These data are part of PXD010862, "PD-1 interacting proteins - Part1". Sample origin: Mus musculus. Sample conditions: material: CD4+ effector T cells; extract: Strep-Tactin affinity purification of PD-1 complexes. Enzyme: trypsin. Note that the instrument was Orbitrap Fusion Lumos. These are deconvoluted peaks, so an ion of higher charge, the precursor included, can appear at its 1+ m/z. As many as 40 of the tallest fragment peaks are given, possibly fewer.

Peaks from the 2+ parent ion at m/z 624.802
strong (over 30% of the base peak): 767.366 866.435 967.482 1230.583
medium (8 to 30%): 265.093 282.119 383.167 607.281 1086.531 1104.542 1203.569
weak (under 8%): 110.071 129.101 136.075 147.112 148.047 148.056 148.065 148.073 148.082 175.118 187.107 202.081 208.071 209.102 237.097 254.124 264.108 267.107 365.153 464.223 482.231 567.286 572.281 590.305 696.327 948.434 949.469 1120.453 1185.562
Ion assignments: 110.071 [H immonium], 136.075 [Y immonium], 175.118 [y1], 254.124 [a2], 264.108 [b2-H2O], 282.119 [b2], 365.153 [b3-H2O], 383.167 [b3], 464.223 [b4-H2O], 482.231 [b4], 567.286 [y5], 572.281 [y10-H2O 2+], 696.327 [y6], 767.366 [y7], 866.435 [y8], 949.469 [y9-H2O], 967.482 [y9]
Suggested sequence: SH[Carbamidomethyl]TVAEASYAR
P(correct): 60%
Not ruled out: [Carbamidomethyl]-SHTVAEASYAR - 20%
Measured neutral mass: 1247.589 Da